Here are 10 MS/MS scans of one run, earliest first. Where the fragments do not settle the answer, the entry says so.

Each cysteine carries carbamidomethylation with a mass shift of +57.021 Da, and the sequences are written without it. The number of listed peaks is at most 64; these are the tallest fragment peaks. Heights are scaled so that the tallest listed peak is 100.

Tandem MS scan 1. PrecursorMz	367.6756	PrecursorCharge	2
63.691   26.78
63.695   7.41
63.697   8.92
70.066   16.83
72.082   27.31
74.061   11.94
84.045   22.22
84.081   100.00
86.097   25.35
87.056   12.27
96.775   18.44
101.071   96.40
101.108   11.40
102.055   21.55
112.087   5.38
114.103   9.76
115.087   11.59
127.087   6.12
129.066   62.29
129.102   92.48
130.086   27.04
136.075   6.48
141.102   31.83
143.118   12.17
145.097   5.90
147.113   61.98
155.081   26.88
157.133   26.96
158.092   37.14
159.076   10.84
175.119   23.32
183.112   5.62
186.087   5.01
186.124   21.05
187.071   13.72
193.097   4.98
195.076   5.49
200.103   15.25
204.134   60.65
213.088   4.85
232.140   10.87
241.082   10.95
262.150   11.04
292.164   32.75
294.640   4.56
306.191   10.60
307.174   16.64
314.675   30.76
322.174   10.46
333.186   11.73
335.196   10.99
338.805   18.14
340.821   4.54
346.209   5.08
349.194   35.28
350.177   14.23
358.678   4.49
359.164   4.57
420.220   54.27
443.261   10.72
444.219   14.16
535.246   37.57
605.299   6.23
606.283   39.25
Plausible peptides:
* QAGESSR (about even)
Observed mass: 733.337 Da
Annotation: 175.119 -> y1, 262.150 -> y2, 535.246 -> y5, 606.283 -> y6, 200.103 -> b2, 158.092 -> y1-NH3, 294.640 -> y6-H2O^2+, 101.071 -> a1, 359.164 -> p-NH3^2+, 84.045 -> Imm-E-H2O, 102.055 -> Imm-E, 112.087 -> Imm-R-NH3

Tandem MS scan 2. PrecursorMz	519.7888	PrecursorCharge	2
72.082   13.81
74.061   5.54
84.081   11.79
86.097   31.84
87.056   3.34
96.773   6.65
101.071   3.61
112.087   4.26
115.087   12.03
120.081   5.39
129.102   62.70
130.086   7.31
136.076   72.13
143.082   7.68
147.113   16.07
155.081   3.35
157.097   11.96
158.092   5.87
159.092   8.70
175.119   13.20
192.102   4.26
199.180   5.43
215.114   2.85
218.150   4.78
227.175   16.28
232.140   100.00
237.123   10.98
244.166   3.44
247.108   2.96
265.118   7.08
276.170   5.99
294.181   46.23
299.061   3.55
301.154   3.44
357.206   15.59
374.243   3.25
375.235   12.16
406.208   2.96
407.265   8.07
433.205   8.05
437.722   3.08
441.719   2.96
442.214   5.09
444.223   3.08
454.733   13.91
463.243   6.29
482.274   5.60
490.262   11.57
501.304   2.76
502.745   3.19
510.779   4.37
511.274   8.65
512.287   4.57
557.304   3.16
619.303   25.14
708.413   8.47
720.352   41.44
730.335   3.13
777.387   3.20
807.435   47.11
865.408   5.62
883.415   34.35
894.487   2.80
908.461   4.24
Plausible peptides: none found
Observed mass: 1037.563 Da

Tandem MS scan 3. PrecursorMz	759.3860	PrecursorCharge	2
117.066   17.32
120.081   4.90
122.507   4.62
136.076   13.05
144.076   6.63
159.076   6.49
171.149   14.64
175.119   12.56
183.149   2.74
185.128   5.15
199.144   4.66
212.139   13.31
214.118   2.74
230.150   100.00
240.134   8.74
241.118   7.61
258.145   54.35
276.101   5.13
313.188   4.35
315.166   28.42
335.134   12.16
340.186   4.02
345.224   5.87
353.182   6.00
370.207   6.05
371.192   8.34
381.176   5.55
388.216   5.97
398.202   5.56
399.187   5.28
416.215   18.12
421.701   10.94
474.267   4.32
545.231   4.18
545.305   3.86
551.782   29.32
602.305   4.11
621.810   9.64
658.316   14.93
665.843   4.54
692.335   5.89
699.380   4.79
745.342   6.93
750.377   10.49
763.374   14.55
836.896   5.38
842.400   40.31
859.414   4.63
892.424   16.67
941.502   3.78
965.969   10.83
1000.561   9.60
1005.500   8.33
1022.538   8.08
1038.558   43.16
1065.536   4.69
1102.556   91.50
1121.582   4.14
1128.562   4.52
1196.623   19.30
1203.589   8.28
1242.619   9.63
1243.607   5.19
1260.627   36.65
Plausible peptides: no peptide assigned
Observed mass: 1516.757 Da

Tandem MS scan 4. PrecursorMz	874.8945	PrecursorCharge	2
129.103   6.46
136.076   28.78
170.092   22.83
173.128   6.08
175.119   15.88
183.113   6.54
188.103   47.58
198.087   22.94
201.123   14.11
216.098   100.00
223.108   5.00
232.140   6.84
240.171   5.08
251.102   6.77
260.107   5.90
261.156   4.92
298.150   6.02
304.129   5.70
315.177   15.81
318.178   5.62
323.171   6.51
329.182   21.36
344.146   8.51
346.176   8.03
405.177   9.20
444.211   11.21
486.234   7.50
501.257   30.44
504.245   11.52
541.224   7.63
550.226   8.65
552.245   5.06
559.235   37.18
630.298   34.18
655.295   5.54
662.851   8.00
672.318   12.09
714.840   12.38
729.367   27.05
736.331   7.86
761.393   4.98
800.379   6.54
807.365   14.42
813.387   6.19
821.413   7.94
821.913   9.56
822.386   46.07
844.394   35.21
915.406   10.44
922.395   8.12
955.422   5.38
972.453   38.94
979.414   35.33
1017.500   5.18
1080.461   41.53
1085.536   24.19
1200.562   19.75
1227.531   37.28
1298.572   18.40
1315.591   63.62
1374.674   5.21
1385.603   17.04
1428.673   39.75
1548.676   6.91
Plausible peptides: not identified
Observed mass: 1747.774 Da

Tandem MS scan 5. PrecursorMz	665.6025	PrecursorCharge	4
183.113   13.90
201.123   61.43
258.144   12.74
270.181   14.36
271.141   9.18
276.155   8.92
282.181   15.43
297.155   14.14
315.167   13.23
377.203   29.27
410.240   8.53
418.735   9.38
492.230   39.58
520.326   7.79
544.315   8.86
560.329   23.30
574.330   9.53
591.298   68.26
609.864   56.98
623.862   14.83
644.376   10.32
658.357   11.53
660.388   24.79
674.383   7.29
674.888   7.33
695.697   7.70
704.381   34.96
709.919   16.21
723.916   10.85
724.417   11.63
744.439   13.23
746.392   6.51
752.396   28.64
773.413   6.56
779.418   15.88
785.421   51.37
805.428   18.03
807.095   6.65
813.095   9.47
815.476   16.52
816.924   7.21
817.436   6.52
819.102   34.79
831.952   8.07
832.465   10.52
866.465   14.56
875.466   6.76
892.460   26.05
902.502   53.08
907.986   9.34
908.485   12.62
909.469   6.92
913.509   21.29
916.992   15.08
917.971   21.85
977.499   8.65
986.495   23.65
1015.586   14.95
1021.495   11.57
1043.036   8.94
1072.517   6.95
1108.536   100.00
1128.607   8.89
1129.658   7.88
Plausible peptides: unidentified
Observed mass: 2658.381 Da

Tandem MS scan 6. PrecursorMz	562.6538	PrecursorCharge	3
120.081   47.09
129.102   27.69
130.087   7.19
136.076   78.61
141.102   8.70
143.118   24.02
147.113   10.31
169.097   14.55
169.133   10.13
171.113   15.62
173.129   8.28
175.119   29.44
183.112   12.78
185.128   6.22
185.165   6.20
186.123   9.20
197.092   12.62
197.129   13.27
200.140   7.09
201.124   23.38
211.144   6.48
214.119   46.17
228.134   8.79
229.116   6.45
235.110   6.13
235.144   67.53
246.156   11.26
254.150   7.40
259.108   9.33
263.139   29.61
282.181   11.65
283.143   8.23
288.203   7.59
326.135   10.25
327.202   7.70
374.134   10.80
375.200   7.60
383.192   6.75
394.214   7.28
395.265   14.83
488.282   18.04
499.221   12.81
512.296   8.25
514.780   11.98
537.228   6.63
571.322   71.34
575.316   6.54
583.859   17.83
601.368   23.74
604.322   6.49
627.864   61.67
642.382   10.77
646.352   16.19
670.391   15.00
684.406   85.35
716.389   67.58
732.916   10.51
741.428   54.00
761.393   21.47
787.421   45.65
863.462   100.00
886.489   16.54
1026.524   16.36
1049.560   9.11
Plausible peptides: unidentified
Observed mass: 1684.940 Da

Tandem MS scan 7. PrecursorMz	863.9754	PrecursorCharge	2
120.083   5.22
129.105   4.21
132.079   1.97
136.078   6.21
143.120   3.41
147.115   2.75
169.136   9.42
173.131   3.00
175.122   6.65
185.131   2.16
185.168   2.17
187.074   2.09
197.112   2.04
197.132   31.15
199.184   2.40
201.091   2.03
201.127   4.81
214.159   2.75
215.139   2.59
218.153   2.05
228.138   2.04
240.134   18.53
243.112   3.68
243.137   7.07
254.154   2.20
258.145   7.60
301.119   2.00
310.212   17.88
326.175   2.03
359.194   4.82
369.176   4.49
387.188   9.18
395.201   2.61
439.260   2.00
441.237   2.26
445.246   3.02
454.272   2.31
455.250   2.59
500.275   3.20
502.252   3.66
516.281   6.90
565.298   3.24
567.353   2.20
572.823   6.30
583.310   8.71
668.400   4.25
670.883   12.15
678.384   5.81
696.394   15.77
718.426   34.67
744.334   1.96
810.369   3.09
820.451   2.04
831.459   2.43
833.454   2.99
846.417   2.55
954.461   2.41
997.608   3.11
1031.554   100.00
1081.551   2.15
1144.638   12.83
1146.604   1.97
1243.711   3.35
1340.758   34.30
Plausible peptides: no reliable match
Observed mass: 1725.936 Da

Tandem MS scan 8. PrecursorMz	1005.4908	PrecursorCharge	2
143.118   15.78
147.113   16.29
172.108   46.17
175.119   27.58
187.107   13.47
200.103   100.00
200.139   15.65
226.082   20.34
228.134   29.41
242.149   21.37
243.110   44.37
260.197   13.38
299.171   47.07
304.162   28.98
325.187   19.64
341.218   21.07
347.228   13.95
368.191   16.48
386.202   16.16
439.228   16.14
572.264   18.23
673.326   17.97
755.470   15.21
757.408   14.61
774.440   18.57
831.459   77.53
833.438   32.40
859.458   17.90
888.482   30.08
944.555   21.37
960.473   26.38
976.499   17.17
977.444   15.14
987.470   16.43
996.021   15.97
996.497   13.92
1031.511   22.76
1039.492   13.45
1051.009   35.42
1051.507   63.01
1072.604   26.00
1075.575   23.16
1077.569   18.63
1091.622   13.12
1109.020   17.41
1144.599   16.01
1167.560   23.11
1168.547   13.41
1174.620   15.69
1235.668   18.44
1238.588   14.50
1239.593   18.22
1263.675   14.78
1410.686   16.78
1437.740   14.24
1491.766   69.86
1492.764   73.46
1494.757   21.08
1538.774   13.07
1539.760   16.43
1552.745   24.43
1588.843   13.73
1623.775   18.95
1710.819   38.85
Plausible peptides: none found
Observed mass: 2008.967 Da

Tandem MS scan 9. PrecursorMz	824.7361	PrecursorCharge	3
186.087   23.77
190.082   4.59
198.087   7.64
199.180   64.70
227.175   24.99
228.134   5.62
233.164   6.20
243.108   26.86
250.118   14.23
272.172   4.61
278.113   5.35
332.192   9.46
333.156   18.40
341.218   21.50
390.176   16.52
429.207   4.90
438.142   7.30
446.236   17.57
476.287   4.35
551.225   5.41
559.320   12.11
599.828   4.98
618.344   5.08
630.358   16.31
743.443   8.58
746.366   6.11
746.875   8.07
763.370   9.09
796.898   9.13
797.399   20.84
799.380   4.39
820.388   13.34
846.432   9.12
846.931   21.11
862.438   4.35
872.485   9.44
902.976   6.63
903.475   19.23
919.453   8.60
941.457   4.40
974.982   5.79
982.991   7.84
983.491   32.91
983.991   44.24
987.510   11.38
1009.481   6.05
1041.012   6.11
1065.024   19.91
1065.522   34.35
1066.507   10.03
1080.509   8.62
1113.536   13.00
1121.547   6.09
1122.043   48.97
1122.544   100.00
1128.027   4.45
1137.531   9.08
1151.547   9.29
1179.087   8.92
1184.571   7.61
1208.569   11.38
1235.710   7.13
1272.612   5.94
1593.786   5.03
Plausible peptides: none found
Observed mass: 2471.186 Da

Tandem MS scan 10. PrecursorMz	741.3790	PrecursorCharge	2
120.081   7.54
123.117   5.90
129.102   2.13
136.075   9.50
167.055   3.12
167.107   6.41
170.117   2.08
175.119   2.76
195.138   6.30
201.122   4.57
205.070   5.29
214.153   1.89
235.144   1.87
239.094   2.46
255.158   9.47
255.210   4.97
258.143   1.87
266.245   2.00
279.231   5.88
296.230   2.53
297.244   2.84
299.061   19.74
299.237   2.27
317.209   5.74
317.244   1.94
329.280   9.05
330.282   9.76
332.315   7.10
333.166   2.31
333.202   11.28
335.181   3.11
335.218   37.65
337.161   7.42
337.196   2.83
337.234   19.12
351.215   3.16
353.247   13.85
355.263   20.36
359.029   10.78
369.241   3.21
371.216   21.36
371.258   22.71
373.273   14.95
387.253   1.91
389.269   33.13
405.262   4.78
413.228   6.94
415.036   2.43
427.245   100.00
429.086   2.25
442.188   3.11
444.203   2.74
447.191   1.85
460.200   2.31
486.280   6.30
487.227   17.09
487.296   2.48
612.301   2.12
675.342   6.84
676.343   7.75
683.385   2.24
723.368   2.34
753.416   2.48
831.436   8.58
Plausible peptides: no confident match
Observed mass: 1480.743 Da

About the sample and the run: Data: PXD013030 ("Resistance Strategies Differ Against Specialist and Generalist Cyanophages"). Digestion protease: trypsin. Instrument: Q Exactive, HCD.